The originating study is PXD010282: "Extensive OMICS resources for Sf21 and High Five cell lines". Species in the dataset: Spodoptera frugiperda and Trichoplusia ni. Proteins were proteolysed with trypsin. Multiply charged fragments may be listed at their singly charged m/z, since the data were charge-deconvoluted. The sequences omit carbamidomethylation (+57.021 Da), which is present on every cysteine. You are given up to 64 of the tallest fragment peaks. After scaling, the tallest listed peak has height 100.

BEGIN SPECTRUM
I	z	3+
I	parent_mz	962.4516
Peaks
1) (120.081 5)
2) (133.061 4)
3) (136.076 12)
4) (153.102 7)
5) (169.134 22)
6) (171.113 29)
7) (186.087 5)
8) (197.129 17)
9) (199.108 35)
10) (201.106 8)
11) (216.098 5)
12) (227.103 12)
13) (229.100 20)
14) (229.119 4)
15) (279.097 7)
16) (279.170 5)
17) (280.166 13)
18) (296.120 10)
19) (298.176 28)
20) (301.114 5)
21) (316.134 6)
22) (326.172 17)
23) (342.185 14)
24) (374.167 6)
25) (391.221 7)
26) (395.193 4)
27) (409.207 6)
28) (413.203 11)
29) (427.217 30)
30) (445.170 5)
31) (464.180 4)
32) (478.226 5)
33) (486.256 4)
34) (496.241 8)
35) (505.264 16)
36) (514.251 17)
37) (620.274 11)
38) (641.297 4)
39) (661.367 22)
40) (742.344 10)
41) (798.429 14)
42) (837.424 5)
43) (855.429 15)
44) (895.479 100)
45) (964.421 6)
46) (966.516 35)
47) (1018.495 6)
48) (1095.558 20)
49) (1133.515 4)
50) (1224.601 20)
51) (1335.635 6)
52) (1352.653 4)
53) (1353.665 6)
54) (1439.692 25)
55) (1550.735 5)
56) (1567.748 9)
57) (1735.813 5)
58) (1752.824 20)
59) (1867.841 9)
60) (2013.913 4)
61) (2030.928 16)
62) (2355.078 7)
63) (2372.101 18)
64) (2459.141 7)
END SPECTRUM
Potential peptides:
1) TPVESPMIYDGQQSQEEAPHRPEFL [0.99]
PTMs: none | Formula: C126H189N33O43S | Calculated monoisotopic mass: 2884.3338 Da | Matched intensity: 94% | Bonds covered: 19 of 24 | Precursor neutral mass: 2884.333 Da
Fragment annotation: immonium F (120.081), immonium Y (136.076), int(PV-CO) (169.134), a2 (171.113), int(GQ) (186.087), int(PV) (197.129), b2 (199.108), int(PM-CO) (201.106), int(QS) (216.098), int(PE) (227.103), int(PM) (229.100), int(VE) (229.119), int(YD) (279.097), y2 (279.170), b3-H2O (280.166), b3 (298.176), int(DGQ) (301.114), int(SPM) (316.134), int(PVE) (326.172), int(PMI) (342.185), int(PHR) (391.221), b4-H2O (409.207), int(PVES) (413.203), b4 (427.217), int(YDGQ) (464.180), a5 (486.256), b5-H2O (496.241), y4 (505.264), b5 (514.251), int(PMIYD) (620.274), int(PVESPM) (641.297), y5 (661.367), b7 (742.344), y6 (798.429), b8-H2O (837.424), b8 (855.429), y7 (895.479), y8 (966.516), b9 (1018.495), y9 (1095.558), b10 (1133.515), y10 (1224.601), y11-NH3 (1335.635), y11 (1352.653), y11 iso1 (1353.665), y12 (1439.692), y13-NH3 (1550.735), y13 (1567.748), y15-NH3 (1735.813), y15 (1752.824), y16 (1867.841), y17 (2030.928), y20-NH3 (2355.078), y20 (2372.101), y21 (2459.141)